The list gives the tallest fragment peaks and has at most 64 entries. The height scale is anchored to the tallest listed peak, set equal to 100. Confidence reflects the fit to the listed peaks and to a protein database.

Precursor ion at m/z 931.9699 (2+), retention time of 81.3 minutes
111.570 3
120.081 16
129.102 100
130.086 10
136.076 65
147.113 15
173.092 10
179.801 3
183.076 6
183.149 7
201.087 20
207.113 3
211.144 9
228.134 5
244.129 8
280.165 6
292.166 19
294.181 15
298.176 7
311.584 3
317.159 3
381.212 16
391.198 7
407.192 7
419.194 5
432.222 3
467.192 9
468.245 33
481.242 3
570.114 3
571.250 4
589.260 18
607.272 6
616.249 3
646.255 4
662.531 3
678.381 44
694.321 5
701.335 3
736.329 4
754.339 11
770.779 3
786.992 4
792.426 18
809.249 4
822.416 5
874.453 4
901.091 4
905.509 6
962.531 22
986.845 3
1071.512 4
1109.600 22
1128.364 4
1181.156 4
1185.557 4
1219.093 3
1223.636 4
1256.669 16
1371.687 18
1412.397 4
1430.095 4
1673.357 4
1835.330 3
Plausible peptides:
* EAYKDFFGINPISSFK | almost certain
Modifications: none
Elemental formula: C89H127N19O25
Theoretical neutral mass: 1861.9251 Da
Precursor mass error: +0.1 ppm
Cleavages seen: 12 of 15
Explained peaks: y(1) 147.113, y(2) 294.181, y(3) 381.212, y(4) 468.245, y(6) 678.381, y(7) 792.426, y(8) 905.509, y(9) 962.531, y(10) 1109.600, y(11) 1256.669, y(12) 1371.687, b(2) 201.087, b(5) 607.272, b(6) 754.339, b(9) 1071.512, b(10) 1185.557, y(1)-H2O 129.102, y(1)-NH3 130.086, b(2)-H2O 183.076, b(5)-H2O 589.260, b(6)-H2O 736.329, a(2) 173.092, PI-CO internal 183.149, PI internal 211.144, IN internal 228.134, KD internal 244.129, PIS-H2O internal 280.165, YK internal 292.166, PIS internal 298.176, KDF internal 391.198, YKD internal 407.192, FGIN internal 432.222, DFFG internal 467.192, F immonium 120.081, Y immonium 136.076

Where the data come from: Species: Homo sapiens. Sample details: clinical group: histologically normal; time: adult; material: heart; extract: basic reversed-phase peptide fractionation; method: basic reversed-phase fractionation, LTQ Orbitrap Elite; fraction: 03. Digestion of the proteins employed trypsin. Fragmented using HCD.